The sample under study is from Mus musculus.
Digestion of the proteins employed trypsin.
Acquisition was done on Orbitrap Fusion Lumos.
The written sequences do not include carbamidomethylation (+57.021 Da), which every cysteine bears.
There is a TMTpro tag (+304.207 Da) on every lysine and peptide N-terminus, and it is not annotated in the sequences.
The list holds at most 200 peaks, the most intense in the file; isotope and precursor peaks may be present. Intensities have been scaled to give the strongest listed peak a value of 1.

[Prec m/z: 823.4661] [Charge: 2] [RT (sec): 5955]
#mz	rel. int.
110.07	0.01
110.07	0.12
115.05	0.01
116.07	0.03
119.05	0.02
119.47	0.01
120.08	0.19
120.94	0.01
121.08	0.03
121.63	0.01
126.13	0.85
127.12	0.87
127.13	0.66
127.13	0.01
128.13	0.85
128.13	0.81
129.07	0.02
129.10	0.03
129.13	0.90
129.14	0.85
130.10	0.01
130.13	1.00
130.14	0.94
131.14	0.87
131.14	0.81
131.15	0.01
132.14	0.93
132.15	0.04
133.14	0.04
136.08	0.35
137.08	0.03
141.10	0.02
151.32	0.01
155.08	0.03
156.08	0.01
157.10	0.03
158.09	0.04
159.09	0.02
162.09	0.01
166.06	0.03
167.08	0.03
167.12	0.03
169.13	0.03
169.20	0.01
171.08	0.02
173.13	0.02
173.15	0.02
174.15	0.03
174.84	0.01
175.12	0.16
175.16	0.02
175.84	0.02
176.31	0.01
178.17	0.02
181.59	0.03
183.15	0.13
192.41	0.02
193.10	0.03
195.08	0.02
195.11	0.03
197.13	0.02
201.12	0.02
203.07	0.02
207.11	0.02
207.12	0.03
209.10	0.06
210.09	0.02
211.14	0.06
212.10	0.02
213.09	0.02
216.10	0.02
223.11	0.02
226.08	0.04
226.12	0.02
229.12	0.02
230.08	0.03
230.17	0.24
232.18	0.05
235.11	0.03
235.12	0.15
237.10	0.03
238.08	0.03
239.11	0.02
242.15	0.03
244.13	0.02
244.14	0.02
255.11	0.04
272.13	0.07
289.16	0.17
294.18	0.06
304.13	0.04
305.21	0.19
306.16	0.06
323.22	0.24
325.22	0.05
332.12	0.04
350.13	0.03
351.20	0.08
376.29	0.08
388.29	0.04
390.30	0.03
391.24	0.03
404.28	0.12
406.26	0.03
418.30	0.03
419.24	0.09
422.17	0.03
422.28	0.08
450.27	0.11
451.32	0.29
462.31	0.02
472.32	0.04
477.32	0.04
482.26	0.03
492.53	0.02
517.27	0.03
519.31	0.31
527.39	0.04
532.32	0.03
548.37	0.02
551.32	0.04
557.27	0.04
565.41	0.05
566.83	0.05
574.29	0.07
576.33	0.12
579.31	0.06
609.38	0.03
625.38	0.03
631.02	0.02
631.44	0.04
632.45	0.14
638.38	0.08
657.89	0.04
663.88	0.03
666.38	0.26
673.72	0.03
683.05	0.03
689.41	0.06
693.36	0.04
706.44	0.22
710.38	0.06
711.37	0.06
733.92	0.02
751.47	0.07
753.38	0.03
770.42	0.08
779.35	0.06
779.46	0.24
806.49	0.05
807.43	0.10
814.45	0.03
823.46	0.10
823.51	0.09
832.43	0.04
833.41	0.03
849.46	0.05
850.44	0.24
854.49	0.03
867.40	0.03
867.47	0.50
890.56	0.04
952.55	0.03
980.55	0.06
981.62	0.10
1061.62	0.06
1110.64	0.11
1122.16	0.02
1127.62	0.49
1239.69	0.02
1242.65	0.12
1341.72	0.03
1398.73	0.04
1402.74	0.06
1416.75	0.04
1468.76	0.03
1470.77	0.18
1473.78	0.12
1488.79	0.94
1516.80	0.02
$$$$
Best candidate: VDFLPPVGVENR, 99%
Mass error: +1.0 ppm; Neutral mass: 1644.918 Da; Order not shown by the fragments: P6-V7, V9-E10
Annotated peaks: 120.08 = immonium F | 121.08 = immonium F isotope | 126.13 = reporter | 127.12 = reporter | 127.13 = reporter | 127.13 = reporter | 128.13 = reporter | 128.13 = reporter | 129.13 = reporter | 129.14 = reporter | 130.13 = reporter | 130.14 = reporter | 131.14 = reporter | 131.14 = reporter | 131.15 = reporter | 132.14 = reporter | 132.15 = reporter | 133.14 = reporter | 158.09 = y1-NH3 | 175.12 = y1 | 272.13 = y2-NH3 | 289.16 = y2 | 294.18 = internal PPV | 305.21 = cleaved tag | 351.20 = internal PPVG | 376.29 = a1 | 404.28 = b1 | 450.27 = internal PPVGV | 482.26 = y9-NH3++ | 517.27 = y4 | 519.31 = b2 | 557.27 = y5-NH3 | 574.29 = y5 | 579.31 = internal PPVGVE | 638.38 = a3 | 666.38 = b3 | 751.47 = a4 | 753.38 = y7-NH3 | 770.42 = y7 | 779.46 = b4 | 823.46 = parent++ | 849.46 = y8-H2O | 850.44 = y8-NH3 | 867.47 = y8 | 980.55 = y9 | 1127.62 = y10 | 1242.65 = y11